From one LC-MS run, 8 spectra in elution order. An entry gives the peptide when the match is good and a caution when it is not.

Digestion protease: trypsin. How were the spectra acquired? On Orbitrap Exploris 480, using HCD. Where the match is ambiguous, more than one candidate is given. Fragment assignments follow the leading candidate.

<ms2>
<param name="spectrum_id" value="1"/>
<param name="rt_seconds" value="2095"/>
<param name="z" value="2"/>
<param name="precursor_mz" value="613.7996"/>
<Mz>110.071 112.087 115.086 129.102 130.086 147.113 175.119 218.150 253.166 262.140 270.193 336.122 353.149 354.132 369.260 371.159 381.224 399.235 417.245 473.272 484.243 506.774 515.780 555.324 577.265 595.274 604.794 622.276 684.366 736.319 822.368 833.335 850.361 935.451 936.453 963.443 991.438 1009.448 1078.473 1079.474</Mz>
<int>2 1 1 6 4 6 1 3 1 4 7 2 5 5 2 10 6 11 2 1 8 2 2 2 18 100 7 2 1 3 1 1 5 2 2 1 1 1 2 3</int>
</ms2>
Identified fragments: 147.113 = y1; 129.102 = y1-H2O; 850.361 = b7; 262.140 = y2; 130.086 = y1-NH3; 736.319 = b6; 1079.474 = b9 isotope; 936.453 = a8 isotope; 935.451 = a8; 1078.473 = b9; 622.276 = b5; 112.087 = imm(R-NH3); 963.443 = b8; 833.335 = b7-NH3; 822.368 = a7
Peptide: RFC[Carbamidomethyl]SANNIDK isolated at M+2
Reliability: high
Alternative assignments: n/a
Elemental formula: C50H81N17O17S
Calculated monoisotopic mass: 1223.5717 Da
Backbone bonds with an ion: 5 of 9
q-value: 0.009
Neutral mass: 1225.585 Da (M+2 peak)

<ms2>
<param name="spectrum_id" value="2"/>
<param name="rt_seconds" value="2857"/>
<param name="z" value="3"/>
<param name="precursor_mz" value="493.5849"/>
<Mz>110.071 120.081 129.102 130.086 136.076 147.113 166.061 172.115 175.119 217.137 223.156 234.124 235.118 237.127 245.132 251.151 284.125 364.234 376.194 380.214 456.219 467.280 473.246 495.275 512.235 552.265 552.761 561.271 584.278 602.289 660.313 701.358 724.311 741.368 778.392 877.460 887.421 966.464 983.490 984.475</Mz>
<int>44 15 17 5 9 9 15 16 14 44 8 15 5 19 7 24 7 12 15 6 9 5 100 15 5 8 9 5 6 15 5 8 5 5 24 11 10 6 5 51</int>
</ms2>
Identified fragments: 473.246 = y4; 984.475 = y9; 110.071 = imm(H); 217.137 = a2; 778.392 = b7; 251.151 = int. IH; 237.127 = y4^2+; 495.275 = b4; 602.289 = y5; 376.194 = y3; 175.119 = y1; 364.234 = int. IIH; 877.460 = b8; 887.421 = y8; 456.219 = y4-NH3; 552.761 = y10-NH3^2+; 552.265 = y10-H2O^2+; 223.156 = int. IH-CO; 701.358 = y6; 245.132 = b2; 284.125 = int. PGQ[Deamidated]; 966.464 = y9-H2O; 584.278 = y5-H2O; 512.235 = int. PGQ[Deamidated]VE; 467.280 = a4; 235.118 = int. HP; 561.271 = y10^2+
Peptide: MIIHPGQ[Deamidated]VEPSNR
Reliability: very high
Alternative assignments: n/a
Elemental formula: C63H103N19O20S
Calculated monoisotopic mass: 1477.7347 Da
Backbone bonds with an ion: 9 of 12
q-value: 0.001
Protein's organism: Dehalobacter restrictus
Neutral mass: 1477.733 Da

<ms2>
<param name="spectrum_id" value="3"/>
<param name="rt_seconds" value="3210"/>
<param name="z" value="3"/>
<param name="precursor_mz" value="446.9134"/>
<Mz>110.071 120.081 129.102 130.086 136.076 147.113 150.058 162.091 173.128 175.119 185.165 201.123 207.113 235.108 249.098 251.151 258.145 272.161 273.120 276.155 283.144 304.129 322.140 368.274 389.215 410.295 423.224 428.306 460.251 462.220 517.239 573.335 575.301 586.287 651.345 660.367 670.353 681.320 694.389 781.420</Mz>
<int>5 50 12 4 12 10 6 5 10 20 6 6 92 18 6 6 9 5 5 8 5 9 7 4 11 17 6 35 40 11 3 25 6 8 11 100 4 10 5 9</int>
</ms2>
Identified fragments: 129.102 = y1-H2O; 462.220 = y4; 651.345 = b6; 147.113 = y1; 258.145 = y2-H2O; 276.155 = y2; 575.301 = y5; 251.151 = b2; 110.071 = imm(H); 130.086 = y1-NH3
Peptide: HLISAEIIGEEK
Reliability: high
Alternative assignments: n/a
Elemental formula: C59H99N15O20
Calculated monoisotopic mass: 1337.7191 Da
Backbone bonds with an ion: 6 of 11
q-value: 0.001
Neutral mass: 1337.718 Da

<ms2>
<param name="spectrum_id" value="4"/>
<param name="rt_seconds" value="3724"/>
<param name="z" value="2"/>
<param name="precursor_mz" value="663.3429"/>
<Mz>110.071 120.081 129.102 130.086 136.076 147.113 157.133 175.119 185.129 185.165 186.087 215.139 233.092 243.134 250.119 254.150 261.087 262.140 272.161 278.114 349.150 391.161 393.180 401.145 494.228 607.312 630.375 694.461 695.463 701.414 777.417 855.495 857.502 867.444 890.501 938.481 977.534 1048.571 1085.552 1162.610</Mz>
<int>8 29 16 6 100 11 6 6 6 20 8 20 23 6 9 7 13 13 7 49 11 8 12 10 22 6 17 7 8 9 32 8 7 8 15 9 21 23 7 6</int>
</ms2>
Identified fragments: 136.076 = imm(Y); 278.114 = b2; 777.417 = y7; 1048.571 = y10; 494.228 = y4; 977.534 = y9; 215.139 = int. LT; 129.102 = y1-H2O; 890.501 = y8; 262.140 = y2; 261.087 = b2-NH3; 393.180 = y3; 147.113 = y1; 349.150 = b3; 250.119 = a2; 186.087 = int. NA; 272.161 = int. ASL; 254.150 = int. ASL-H2O; 607.312 = y5; 1162.610 = y11; 130.086 = y1-NH3
Peptide: YNASLIGLTMDK
Reliability: very high
Alternative assignments: n/a
Elemental formula: C58H96N14O19S
Calculated monoisotopic mass: 1324.6697 Da
Backbone bonds with an ion: 10 of 11
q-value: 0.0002
Neutral mass: 1324.671 Da

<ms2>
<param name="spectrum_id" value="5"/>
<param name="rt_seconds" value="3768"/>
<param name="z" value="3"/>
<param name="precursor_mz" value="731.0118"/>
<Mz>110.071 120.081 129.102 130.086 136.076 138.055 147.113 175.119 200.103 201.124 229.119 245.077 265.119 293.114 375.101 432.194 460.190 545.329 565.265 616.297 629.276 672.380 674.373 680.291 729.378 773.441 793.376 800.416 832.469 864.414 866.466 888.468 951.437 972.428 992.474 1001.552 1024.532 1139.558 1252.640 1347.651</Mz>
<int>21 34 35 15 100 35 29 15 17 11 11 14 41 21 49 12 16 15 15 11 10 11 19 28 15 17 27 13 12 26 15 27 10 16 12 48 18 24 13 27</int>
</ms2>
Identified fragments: 129.102 = y1-H2O; 147.113 = y1; 680.291 = y6; 793.376 = y7; 864.414 = y8; 200.103 = b2; 972.428 = b9; 565.265 = y5; 729.378 = y7-CH4SO; 130.086 = y1-NH3; 800.416 = y8-CH4SO; 992.474 = y9; 616.297 = y6-CH4SO; 201.124 = y2-NH3
Peptide: AQGQELTDEVQQAIDAM[Oxidation]EAK
Reliability: high
Alternative assignments: n/a
Elemental formula: C89H147N25O37S
Calculated monoisotopic mass: 2190.0110 Da
Backbone bonds with an ion: 8 of 19
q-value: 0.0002
Neutral mass: 2190.014 Da

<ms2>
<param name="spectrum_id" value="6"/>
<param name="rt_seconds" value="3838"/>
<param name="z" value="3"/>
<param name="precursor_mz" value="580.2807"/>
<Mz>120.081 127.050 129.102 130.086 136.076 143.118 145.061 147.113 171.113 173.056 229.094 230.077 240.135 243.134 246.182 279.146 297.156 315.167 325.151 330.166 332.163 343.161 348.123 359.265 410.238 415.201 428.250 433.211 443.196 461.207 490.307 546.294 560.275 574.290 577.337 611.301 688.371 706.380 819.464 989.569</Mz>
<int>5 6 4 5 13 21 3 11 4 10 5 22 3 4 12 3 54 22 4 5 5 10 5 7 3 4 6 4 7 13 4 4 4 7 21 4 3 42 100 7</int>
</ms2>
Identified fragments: 136.076 = imm(Y); 147.113 = y1; 120.081 = imm(F); 130.086 = y1-NH3; 129.102 = y1-H2O; 611.301 = y10^2+
Peptide: GAYEPDGPFINHFFK
Reliability: low
Alternative assignments: n/a
Neutral mass: 1737.820 Da

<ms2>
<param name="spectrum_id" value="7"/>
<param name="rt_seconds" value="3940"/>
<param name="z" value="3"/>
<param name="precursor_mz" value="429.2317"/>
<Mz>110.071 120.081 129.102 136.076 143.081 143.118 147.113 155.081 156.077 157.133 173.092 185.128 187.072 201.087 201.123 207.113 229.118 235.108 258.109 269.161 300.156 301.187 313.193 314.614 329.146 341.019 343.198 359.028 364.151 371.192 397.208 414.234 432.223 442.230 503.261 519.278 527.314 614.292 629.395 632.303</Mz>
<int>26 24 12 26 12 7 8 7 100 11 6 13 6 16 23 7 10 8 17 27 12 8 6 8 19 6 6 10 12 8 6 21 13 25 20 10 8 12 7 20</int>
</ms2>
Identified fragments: 156.077 = y1; 269.161 = y2; 110.071 = imm(H); 136.076 = imm(Y); 442.230 = b5; 201.123 = int. VE-CO; 414.234 = a5; 503.261 = y4; 632.303 = y5; 329.146 = int. AAEG; 258.109 = int. AEG; 201.087 = int. AE; 432.223 = y3; 185.128 = b2; 300.156 = int. EGI; 364.151 = int. EAY; 143.081 = int. AA; 614.292 = y5-H2O; 157.133 = a2; 229.118 = int. VE; 371.192 = int. AEGI; 235.108 = int. AY; 207.113 = int. AY-CO; 173.092 = int. AE-CO; 187.072 = int. EG
Peptide: IAAEGIVEAYIH
Reliability: moderate
Alternative assignments: IAAEGLVEAYIH [very low]
The sequence fits with Ile and with Leu.
Neutral mass: 1284.673 Da

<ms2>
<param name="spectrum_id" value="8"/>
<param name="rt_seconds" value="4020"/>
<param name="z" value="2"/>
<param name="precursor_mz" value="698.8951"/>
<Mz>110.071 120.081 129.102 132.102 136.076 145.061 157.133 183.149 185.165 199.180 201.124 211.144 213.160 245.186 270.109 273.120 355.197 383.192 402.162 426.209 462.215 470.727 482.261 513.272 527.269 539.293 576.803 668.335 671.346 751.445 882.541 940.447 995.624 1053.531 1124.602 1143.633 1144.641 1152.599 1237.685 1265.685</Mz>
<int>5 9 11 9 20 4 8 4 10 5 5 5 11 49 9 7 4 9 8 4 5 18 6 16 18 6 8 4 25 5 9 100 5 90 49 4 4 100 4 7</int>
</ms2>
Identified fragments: 940.447 = b9; 1152.599 = b11; 1053.531 = b10; 245.186 = y2; 1124.602 = a11; 671.346 = b6; 470.727 = b9^2+; 527.269 = b10^2+; 213.160 = int. IV; 185.165 = int. IV-CO; 132.102 = y1; 882.541 = y8; 270.109 = int. PGD; 383.192 = int. PGDI; 402.162 = b4; 576.803 = b11^2+; 1265.685 = b12; 273.120 = b3; 482.261 = int. PGDIV; 995.624 = y9; 462.215 = b9-NH3^2+; 1237.685 = a12; 145.061 = b2; 426.209 = int. RPGD
Peptide: SGQEIRPGDIVLL
Reliability: very high
Alternative assignments: n/a
Elemental formula: C61H105N17O20
Calculated monoisotopic mass: 1395.7722 Da
Backbone bonds with an ion: 9 of 12
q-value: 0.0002
Neutral mass: 1395.776 Da